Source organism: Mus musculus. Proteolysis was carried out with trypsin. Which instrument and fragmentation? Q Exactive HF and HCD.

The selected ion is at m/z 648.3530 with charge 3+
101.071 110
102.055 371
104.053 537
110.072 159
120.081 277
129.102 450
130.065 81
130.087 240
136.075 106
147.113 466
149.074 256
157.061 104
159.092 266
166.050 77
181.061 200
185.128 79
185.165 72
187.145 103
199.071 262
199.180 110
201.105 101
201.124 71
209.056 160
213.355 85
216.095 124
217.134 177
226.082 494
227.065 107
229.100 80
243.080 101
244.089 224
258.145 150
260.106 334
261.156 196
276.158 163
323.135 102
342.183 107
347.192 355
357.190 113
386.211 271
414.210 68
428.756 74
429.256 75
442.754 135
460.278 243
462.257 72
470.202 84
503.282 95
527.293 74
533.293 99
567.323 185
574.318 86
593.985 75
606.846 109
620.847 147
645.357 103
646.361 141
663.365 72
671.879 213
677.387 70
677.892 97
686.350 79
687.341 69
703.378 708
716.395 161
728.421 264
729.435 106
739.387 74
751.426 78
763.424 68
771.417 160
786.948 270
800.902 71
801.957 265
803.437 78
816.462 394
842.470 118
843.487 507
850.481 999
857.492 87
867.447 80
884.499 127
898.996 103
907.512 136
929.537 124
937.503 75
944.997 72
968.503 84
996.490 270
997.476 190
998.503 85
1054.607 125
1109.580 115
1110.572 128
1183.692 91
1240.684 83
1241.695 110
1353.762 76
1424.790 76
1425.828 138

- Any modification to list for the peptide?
  No, there is none to report.

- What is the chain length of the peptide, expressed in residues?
  Peptide length = 16 residues.

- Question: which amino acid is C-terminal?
  Lysine, i.e. K.

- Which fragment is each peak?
    147.113 y1
  276.158 y2
  347.192 y3
  460.278 y4
  646.361 y5
  703.378 y6
  816.462 y7
  929.537 y8
  671.879 y11++
  728.421 y12++
  801.957 y13++
  850.481 y14++
  567.323 y14+++
  907.512 y15++
  244.089 b2
  1240.684 b10
  620.847 b10++
  129.102 y1-H2O
  130.087 y1-NH3
  258.145 y2-H2O
  686.350 y6-NH3
  663.365 y11-NH3++
  898.996 y15-NH3++
  226.082 b2-H2O
  227.065 b2-NH3
  323.135 b3-H2O
  470.202 b4-H2O
  739.387 b6-H2O
  867.447 b7-H2O
  996.490 b8-H2O
  997.476 b8-NH3
  1109.580 b9-H2O
  1110.572 b9-NH3
  102.055 a1
  216.095 a2
  185.128 internal LA
  357.190 internal LGW
  414.210 internal RQE
  527.293 internal LRQE
  771.417 internal PFLRQE
  101.071 immonium Q
  120.081 immonium F
  159.092 immonium W
  1241.695 b10 isotope

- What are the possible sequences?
  ENPFLRQELLGWLAEK [almost certain]